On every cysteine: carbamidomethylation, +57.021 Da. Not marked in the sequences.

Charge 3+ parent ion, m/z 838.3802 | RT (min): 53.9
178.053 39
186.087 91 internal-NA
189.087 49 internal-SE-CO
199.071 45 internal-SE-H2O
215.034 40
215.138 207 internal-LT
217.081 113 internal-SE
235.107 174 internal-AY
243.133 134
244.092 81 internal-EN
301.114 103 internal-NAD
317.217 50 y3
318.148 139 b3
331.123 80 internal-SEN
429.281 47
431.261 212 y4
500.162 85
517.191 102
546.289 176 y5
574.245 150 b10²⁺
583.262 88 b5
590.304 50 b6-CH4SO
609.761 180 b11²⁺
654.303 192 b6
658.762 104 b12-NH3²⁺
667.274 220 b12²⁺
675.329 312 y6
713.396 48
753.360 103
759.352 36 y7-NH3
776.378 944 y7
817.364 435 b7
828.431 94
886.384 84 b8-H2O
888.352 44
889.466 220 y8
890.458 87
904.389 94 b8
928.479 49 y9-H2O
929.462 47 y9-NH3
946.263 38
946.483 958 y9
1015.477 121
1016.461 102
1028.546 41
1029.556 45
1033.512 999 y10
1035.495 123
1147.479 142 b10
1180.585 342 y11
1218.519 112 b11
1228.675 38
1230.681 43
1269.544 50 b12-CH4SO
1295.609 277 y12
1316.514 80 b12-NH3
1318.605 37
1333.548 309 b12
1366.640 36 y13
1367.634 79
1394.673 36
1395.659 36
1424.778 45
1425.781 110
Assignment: M[Oxidation]GIQHAYSENADFSGLTEDNGLK (firm, 99%)
Modified residues: oxidation on M1
Calculated monoisotopic mass: 2512.1176 Da
Precursor mass error: +0.5 ppm
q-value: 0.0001
Protein match: Thyroxine-binding globulin (SERPINA7, P05543)
Residues: 323-345
Observed mass: 2512.119 Da
Order not fixed by the main ion series: M1-I3, Q4-H5, E9-N10, G21-K23

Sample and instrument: Sample origin: Homo sapiens. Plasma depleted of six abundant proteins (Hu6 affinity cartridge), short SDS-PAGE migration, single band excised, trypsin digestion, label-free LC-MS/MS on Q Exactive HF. Conditions of this sample: material: depleted plasma; treatment: adalimumab; clinical group: axial spondyloarthritis, responder. For digestion, trypsin was used. Instrument: Q Exactive HF.